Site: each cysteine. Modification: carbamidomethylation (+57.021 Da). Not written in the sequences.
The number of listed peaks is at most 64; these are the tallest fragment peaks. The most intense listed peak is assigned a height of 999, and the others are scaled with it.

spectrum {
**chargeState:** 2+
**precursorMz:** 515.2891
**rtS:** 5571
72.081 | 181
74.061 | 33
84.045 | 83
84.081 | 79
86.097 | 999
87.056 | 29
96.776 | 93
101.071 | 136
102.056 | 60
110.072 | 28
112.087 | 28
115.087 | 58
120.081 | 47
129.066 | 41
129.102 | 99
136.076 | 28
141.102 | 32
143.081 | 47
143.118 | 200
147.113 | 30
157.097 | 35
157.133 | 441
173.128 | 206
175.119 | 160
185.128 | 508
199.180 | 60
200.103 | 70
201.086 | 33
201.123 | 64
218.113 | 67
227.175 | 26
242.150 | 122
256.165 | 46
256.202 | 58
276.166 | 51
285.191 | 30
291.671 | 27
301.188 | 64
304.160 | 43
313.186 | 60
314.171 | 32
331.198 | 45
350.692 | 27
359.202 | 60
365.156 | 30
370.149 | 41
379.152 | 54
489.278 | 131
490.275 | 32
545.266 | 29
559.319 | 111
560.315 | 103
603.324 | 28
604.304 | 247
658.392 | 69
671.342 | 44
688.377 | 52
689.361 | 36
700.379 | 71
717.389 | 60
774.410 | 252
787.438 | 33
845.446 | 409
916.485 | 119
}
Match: LAAGLDNVTR [near certain, 99%]
Formula: C43H76N14O15
Monoisotopic mass: 1028.5615 Da
Error: +2.1 ppm
Bond coverage: 8 of 9
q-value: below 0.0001
What each peak is:
immonium V: 72.08
immonium T: 74.06
immonium L/I: 86.10
immonium N: 87.06
internal AG-CO: 101.07
immonium R-NH3: 112.09
internal AA-CO: 115.09
internal AG: 129.07
internal AA: 143.08
a2+: 157.13
internal VT-CO: 173.13
y1+: 175.12
b2+: 185.13
internal AAG: 200.10
internal VT: 201.12
internal AGL: 242.15
b3+: 256.17
y2+: 276.17
a4+: 285.19
b4+: 313.19
y4+: 489.28
y5+: 604.30
y6+: 717.39
y7+: 774.41
y8+: 845.45
y9+: 916.49

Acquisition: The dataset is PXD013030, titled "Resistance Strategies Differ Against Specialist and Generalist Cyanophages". Sample conditions: organism: Synechococcus; treatment: cyanophage infection. Digestion protease: trypsin. Peptides were fragmented with HCD and the spectra were recorded on Q Exactive.